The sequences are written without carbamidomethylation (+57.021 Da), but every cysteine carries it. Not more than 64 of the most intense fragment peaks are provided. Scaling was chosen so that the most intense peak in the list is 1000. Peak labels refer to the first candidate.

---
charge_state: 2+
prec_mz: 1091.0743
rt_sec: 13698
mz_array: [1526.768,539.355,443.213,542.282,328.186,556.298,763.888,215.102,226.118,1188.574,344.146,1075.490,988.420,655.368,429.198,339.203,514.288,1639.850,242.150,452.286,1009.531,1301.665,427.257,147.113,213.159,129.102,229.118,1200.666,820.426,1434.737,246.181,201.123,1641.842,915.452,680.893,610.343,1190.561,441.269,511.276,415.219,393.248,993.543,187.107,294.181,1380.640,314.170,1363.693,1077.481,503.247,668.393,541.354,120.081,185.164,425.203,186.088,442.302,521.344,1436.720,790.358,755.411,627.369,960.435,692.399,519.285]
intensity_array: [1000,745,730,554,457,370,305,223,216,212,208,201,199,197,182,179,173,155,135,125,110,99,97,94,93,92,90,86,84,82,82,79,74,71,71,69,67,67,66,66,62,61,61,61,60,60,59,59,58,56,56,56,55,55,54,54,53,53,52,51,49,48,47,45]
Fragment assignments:
ion	m/z
y1	147.11
y2	246.18
y4	442.30
y5	539.36
y6	668.39
y8	915.45
y9	1075.49
y10	1188.57
y11	1301.67
y13	1526.77
y13^2+	763.89
y14	1639.85
y14^2+	820.43
b2	215.10
b3	328.19
b4	443.21
b5	542.28
b6	655.37
y1-H2O	129.10
b4-H2O	425.20
a2	187.11
a4	415.22
a5	514.29
a6	627.37
internal-VL-CO	185.16
internal-DI-CO	201.12
internal-VL	213.16
internal-PQ	226.12
internal-DI	229.12
internal-QI	242.15
internal-PPV	294.18
internal-LPQ	339.20
internal-DID	344.15
internal-PPVV	393.25
internal-IDVL	441.27
internal-LPQI	452.29
Suggested sequence: VDIDVLPQIICCSEPPVVK [confident, 99%]
Mods: only the fixed ones; Chemical formula: C96H161N23O30S2; Mass error: +5.5 ppm; Explained intensity: 75%; Bond coverage: 14 of 18; Protein: Band 4.1-like protein 2 (EPB41L2, O43491); Location: 856-874; Measured neutral mass: 2180.134 Da; Order not shown by the fragments: V1-D2, P7-Q8, C12-S13, P16-V17

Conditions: Organism of origin: Homo sapiens. The sample: material: cell line; strain: DOV13. These are HCD spectra.